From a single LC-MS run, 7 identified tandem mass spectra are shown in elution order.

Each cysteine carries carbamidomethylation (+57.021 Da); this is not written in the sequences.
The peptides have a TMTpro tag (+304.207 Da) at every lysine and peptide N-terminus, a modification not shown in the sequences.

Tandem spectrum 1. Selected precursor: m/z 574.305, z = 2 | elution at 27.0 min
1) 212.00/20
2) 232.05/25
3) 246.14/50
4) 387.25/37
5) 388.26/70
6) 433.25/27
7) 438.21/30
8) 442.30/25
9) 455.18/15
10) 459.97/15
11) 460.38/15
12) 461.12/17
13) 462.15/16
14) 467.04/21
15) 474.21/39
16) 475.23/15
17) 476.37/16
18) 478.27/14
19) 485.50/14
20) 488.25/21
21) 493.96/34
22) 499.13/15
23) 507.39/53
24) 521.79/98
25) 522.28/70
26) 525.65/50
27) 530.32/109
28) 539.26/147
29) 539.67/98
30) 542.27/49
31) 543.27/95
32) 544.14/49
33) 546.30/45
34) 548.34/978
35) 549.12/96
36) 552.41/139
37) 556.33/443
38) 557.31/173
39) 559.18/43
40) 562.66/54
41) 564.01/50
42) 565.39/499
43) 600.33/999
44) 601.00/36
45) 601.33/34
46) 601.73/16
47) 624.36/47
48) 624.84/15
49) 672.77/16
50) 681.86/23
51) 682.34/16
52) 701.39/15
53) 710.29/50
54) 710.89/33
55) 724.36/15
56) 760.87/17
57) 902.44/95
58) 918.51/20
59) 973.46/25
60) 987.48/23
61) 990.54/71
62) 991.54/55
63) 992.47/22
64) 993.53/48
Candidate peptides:
1. QDPQEAR (fairly confident)
Modified residues: only the fixed ones
Matched intensity: 50%
From protein: N-acyl-L-amino acid amidohydrolase (KY5_1941c, A0A291Q5G9)
Protein positions: 320-326
Labelled peaks: 246.14: y2 +AR | 600.33: y5 +PQE | 433.25: b1 +Q | 548.34: b2 +D | 902.44: b5 +PQE | 973.46: b6 +A | 530.32: b2-H2O | 565.39: precursor-H2O 2+

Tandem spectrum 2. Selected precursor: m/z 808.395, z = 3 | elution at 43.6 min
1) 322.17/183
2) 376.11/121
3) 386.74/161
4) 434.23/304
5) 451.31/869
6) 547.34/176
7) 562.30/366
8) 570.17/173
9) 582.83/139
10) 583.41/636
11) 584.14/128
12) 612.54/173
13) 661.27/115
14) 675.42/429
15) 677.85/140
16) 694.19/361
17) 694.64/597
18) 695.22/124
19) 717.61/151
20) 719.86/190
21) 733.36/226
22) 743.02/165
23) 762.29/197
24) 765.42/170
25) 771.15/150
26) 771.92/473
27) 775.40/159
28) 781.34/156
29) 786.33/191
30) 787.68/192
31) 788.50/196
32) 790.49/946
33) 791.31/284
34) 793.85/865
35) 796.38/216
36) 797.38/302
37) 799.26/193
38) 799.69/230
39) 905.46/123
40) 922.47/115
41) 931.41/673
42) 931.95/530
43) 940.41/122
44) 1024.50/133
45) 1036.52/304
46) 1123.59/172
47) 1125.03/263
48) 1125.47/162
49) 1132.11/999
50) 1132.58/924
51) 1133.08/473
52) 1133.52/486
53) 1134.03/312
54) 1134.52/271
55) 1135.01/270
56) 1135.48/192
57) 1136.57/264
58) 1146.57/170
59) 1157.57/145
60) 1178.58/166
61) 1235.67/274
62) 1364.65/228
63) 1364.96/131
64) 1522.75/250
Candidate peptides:
1. AADGAGSSDAAATGDEEGAALRR (fairly confident)
Modified residues: only the fixed ones
Matched intensity: 24%
From protein: Malonyl CoA-acyl carrier protein transacylase (KY5_7335, A0A291QLL4)
Protein positions: 4456-4478
Labelled peaks: 322.17: y6 2+ | 451.31: y8 2+ +EE | 694.64: y14 2+ | 931.41: y20 2+ | 1024.50: y22 2+ +AD | 376.11: b1 +A | 562.30: b3 +AD | 1036.52: b9 | 1178.58: b11 +AA | 1522.75: b15 | 762.29: b15 2+ | 1125.03: b22 2+ | 1157.57: y11-NH3 | 743.02: y15-H2O 2+ | 922.47: y20-H2O 2+

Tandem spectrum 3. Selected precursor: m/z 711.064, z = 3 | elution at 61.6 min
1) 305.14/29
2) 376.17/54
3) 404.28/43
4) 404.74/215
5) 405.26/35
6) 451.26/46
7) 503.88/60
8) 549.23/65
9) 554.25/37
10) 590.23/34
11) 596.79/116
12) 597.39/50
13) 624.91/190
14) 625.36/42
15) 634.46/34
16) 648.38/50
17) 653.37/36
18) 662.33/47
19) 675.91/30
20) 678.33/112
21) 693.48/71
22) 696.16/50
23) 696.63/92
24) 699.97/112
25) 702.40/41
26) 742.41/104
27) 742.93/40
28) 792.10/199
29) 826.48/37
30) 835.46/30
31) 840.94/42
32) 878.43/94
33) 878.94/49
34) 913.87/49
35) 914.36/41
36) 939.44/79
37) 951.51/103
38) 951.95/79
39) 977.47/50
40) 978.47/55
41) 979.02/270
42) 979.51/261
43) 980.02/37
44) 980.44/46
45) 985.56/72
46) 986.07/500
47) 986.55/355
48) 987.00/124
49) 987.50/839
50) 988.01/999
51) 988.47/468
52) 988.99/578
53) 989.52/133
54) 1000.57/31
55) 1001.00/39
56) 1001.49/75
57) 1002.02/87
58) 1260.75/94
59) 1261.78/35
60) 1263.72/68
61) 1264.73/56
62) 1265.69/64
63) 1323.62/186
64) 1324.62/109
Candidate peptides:
1. AKPTWYQVSTADR (confident)
Modified residues: only the fixed ones
Matched intensity: 22%
From protein: Putative signal peptide protein (KY5_5106, A0A291QF64)
Protein positions: 170-182
Labelled peaks: 549.23: y5 | 648.38: y6 +V | 939.44: y8 +YQ | 1323.62: y11 +PTW | 662.33: y11 2+ | 878.43: y12 2+ +K | 376.17: b1 +A | 404.74: b2 2+ +K | 503.88: b4 2+ +PT | 596.79: b5 2+ +W | 678.33: b6 2+ +Y | 742.41: b7 2+ +Q | 792.10: b8 2+ +V | 835.46: b9 2+ +S | 979.02: b12 2+ +TAD | 1324.62: y11 isotope

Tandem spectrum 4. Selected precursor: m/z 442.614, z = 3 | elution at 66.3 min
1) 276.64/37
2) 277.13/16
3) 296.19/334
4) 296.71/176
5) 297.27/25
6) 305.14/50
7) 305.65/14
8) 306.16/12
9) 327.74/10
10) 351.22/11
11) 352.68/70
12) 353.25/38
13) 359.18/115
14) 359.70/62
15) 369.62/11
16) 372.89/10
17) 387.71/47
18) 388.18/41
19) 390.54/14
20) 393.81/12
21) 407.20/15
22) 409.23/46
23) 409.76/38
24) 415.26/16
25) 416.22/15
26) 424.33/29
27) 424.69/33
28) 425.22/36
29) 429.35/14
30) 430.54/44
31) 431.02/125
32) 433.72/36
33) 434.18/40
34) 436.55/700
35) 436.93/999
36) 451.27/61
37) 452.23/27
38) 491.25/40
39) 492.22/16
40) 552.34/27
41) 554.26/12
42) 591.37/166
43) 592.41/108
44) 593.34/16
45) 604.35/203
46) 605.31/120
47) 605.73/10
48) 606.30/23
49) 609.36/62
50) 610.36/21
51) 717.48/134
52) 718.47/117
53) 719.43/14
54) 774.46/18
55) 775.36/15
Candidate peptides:
1. ADLLGTK (confident)
Modified residues: only the fixed ones
Matched intensity: 44%
From protein: Aminopeptidase N (KY5_1178, A0A291Q3X4)
Protein positions: 320-326
Labelled peaks: 451.27: y1 +K | 552.34: y2 +T | 276.64: y2 2+ | 609.36: y3 +G | 305.14: y3 2+ | 491.25: b2 +AD | 604.35: b3 +L | 717.48: b4 +L | 359.18: b4 2+ | 387.71: b5 2+ +G | 591.37: y3-H2O | 436.93: precursor-H2O 3+ | 492.22: b2 isotope | 610.36: y3 isotope

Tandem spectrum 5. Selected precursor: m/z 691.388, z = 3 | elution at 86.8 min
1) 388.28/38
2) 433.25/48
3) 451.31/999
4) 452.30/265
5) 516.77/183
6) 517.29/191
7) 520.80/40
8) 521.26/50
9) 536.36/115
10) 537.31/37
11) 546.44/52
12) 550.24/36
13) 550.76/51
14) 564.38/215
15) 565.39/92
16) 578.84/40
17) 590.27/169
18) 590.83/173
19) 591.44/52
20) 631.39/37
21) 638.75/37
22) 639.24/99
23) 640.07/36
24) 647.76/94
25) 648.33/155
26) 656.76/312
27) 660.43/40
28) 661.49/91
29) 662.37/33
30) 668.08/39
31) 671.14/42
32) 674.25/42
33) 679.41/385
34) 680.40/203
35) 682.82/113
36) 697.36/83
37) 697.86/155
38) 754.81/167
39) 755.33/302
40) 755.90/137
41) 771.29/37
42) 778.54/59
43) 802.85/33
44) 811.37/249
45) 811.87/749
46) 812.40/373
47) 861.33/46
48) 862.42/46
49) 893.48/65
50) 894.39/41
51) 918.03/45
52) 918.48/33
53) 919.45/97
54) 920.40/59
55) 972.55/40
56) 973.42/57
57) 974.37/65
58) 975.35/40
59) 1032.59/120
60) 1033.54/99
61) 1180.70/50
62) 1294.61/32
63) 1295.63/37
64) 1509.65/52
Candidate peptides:
1. QLNDSGLFDVDIK (confident)
Modified residues: only the fixed ones
Matched intensity: 58%
From protein: Putative lipoprotein oligopeptide binding protein (KY5_1458c, A0A291Q4Q0)
Protein positions: 396-408
Labelled peaks: 451.31: y1 +K | 564.38: y2 +I | 679.41: y3 +D | 778.54: y4 +V | 893.48: y5 +D | 521.26: y6 2+ +F | 660.43: b3 +QLN | 862.42: b5 +DS | 919.45: b6 +G | 1032.59: b7 +L | 516.77: b7 2+ | 590.27: b8 2+ +F | 1294.61: b9 +D | 648.33: b9 2+ | 697.36: b10 2+ +V | 755.33: b11 2+ +D | 811.87: b12 2+ +I | 661.49: y3-H2O | 452.30: y1 isotope | 565.39: y2 isotope | 680.40: y3 isotope | 894.39: y5 isotope | 920.40: b6 isotope | 1033.54: b7 isotope

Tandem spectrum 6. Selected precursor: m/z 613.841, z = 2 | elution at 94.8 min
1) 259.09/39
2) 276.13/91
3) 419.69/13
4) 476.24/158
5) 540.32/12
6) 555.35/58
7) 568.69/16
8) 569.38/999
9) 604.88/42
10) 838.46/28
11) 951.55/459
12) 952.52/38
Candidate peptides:
1. LYQELWA (fairly confident)
Modified residues: only the fixed ones
Matched intensity: 36%
From protein: Trehalose synthase (KY5_0700, A0A291Q2I5)
Protein positions: 441-447
Labelled peaks: 276.13: y2 +WA | 838.46: b4 | 951.55: b5 +L | 259.09: y2-NH3 | 604.88: precursor-H2O 2+ | 952.52: b5 isotope

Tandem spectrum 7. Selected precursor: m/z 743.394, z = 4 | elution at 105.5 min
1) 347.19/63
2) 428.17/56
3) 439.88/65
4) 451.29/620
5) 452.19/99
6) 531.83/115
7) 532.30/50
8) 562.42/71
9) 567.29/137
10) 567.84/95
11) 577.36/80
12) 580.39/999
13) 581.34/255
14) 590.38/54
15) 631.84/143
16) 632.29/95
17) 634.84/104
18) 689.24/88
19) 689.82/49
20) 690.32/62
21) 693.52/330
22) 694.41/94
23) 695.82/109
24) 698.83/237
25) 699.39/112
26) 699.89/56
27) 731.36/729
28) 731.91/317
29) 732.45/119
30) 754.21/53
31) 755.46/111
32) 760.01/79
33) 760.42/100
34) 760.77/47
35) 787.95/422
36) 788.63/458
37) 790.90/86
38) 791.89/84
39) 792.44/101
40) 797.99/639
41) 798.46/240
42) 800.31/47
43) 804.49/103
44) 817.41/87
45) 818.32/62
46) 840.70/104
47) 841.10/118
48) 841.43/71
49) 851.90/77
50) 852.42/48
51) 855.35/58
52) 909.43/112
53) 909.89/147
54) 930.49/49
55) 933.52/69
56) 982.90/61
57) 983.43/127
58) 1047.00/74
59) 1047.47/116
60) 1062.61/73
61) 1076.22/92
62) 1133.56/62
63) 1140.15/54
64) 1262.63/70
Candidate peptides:
1. GDITLEEAEQALQDFQGQLEK (confident)
Modified residues: only the fixed ones
Matched intensity: 55%
Labelled peaks: 451.29: y1 +K | 580.39: y2 +E | 693.52: y3 +L | 347.19: y3 2+ | 439.88: y5 2+ +GQ | 577.36: y7 2+ +FQ | 634.84: y8 2+ +D | 698.83: y9 2+ +Q | 755.46: y10 2+ +L | 790.90: y11 2+ +A | 590.38: b3 +GDI | 804.49: b5 +TL | 933.52: b6 +E | 1062.61: b7 +E | 1133.56: b8 +A | 1262.63: b9 +E | 695.82: b10 2+ +Q | 731.36: b11 2+ +A | 787.95: b12 2+ +L | 851.90: b13 2+ +Q | 909.89: b14 2+ +D | 983.43: b15 2+ +F | 1047.47: b16 2+ +Q | 452.19: y1 isotope | 581.34: y2 isotope | 694.41: y3 isotope

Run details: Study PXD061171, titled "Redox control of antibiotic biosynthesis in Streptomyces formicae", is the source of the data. Sample: Streptomyces formicae. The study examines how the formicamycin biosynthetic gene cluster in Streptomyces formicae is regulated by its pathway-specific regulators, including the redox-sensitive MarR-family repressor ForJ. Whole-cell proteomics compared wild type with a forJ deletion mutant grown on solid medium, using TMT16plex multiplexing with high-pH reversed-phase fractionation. The sample: material: whole-cell biomass; medium: SFM agar; time: 5 days growth. Enzyme: trypsin. Peptides were fragmented with CID and the spectra were recorded on Orbitrap Eclipse. Low-resolution MS/MS; allow 0.5 m/z on fragment masses.